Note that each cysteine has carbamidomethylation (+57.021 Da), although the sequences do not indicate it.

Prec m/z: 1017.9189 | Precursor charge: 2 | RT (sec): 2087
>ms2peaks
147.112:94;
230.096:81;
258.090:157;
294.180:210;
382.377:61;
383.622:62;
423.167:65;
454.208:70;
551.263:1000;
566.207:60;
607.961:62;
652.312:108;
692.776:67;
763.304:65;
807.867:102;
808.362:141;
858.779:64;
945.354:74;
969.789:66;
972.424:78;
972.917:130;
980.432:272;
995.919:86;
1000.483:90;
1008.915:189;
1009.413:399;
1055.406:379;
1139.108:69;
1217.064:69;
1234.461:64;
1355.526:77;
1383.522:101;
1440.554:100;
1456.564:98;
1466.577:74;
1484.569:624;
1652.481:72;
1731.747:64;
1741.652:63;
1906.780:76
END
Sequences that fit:
1. MCEWRYEPCATPCFK [99%]
Mods: only the fixed ones
Molecular formula: C88H127N23O25S4
Precursor mass error: -1.2 ppm
Bond coverage: 8 of 14
Stretches of unproven order: M1-E3, W4-R5, Y6-E7, P8-A10
Identified fragments: y(1) at 147.112 | internal-PC-CO at 230.096 | internal-PC at 258.090 | y(2) at 294.180 | y(3) at 454.208 | y(4) at 551.263 | y(5) at 652.312 | b(5) at 763.304 | y(12)++ at 807.867 | y(12)++ iso1 at 808.362 | y(8) at 980.432 | p-H2O++ at 1008.915 | p-NH3++ at 1009.413 | b(7) at 1055.406 | a(10) at 1355.526 | b(10) at 1383.522 | b(11) at 1484.569 | b(13) at 1741.652

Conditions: Conditions of this sample: run type: standard. The peptide ions were fragmented by HCD. Source: synthetic peptides.